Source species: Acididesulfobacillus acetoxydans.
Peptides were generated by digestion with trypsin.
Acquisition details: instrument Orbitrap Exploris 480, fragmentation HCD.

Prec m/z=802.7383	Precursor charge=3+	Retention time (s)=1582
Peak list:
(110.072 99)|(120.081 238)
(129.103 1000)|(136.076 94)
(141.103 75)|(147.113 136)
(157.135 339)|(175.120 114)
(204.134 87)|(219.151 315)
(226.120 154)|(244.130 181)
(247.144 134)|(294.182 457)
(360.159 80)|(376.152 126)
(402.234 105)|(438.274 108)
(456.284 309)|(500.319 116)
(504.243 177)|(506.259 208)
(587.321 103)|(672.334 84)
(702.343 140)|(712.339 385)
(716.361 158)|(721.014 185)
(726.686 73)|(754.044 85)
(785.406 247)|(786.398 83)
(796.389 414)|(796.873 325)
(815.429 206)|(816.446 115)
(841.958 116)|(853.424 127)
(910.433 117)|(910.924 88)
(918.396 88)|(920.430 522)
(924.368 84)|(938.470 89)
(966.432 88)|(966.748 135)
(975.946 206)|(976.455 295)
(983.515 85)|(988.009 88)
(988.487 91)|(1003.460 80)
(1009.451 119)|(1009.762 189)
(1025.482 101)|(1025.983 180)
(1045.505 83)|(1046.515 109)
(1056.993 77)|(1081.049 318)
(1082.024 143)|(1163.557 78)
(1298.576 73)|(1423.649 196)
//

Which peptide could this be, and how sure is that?
LDKVMDLPAPYDKPGMEPDFK (0.99)

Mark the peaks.
129.10 y(1)-H2O; 920.43 y(8); 294.18 y(2); 796.39 y(14)^2; 712.34 y(12)^2; 456.28 b(4); 976.46 y(17)^2 iso1; 120.08 F immonium; 506.26 y(4); 975.95 y(17)^2; 815.43 b(7); 1423.65 y(12); 1025.98 y(18)^2 iso1; 504.24 int PYDK; 702.34 b(6); 147.11 y(1); 376.15 int PYD; 910.43 y(16)^2; 438.27 b(4)-H2O; 587.32 b(5); 1025.48 y(18)^2; 136.08 Y immonium; 983.52 b(9); 672.33 int PAPYDK; 360.16 int MDL; 1163.56 y(10); 1056.99 b(19)^2; 726.69 y(19)^3